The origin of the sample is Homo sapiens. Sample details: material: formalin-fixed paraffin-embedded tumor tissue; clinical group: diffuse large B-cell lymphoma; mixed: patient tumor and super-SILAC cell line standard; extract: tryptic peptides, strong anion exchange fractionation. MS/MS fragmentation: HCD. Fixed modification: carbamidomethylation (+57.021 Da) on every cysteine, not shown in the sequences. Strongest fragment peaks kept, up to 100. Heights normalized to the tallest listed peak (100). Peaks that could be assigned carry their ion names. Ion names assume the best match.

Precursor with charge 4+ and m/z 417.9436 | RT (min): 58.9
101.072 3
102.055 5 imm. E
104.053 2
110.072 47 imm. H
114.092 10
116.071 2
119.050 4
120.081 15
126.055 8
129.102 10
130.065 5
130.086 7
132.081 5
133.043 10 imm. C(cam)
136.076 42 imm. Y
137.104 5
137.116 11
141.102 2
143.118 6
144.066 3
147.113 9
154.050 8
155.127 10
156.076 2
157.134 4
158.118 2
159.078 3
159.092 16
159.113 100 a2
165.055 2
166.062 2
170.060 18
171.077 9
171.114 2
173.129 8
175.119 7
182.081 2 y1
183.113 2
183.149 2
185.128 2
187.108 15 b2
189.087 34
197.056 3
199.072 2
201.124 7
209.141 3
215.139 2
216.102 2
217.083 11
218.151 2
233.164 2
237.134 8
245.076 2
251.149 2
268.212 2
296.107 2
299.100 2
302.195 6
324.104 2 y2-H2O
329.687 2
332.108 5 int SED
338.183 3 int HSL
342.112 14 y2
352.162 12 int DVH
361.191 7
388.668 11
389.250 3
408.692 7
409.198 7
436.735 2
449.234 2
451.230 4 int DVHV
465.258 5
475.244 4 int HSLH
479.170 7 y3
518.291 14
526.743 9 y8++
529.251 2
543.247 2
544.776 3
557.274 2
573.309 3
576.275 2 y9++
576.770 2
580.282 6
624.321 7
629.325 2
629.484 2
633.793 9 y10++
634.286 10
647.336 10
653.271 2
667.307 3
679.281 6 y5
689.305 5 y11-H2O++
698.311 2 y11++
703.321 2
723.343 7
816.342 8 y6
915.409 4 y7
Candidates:
#1 SVSEDVHVHSLHCY [near certain, 99%]
PTMs: only the fixed ones | Elemental formula: C71H105N21O24S | Mass error: +5.4 ppm | Bond coverage: 11 of 13 | Species: Homo sapiens | Measured neutral mass: 1667.745 Da